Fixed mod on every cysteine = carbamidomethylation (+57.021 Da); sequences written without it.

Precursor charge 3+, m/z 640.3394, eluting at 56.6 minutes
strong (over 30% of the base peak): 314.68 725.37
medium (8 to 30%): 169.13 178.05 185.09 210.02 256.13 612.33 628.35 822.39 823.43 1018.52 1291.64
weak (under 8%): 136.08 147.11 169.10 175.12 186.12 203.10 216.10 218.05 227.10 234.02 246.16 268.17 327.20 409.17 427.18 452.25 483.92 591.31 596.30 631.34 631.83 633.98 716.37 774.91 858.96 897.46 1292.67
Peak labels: 175.12 [y1], 246.16 [y2], 628.35 [y5], 314.68 [y5^2+], 897.46 [y8], 612.33 [y11^2+], 725.37 [y13^2+], 774.91 [y14^2+], 823.43 [y15^2+], 858.96 [y16^2+], 203.10 [b2], 1291.64 [b13], 716.37 [y13-H2O^2+], 185.09 [b2-H2O], 256.13 [b3-H2O], 452.25 [b5-H2O], 169.10 [internal-AP], 227.10 [internal-PE], 268.17 [internal-APV], 327.20 [internal-PTK], 596.30 [internal-PTKPGD]
Top candidate: TTAPVPEPTKPGDPREAR (very high)
PTMs: none
Molecular formula: C82H135N25O28
Source protein: Zinc finger CCCH domain-containing protein 18 (ZC3H18, Q86VM9)
Protein's organism: Homo sapiens
Order not fixed by the main ion series: P6-E7, P8-K10, P11-D13, P14-E16

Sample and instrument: Species listed for the study: Homo sapiens and Mus musculus. Proteins were subjected to digestion with trypsin. Instrument | Q Exactive.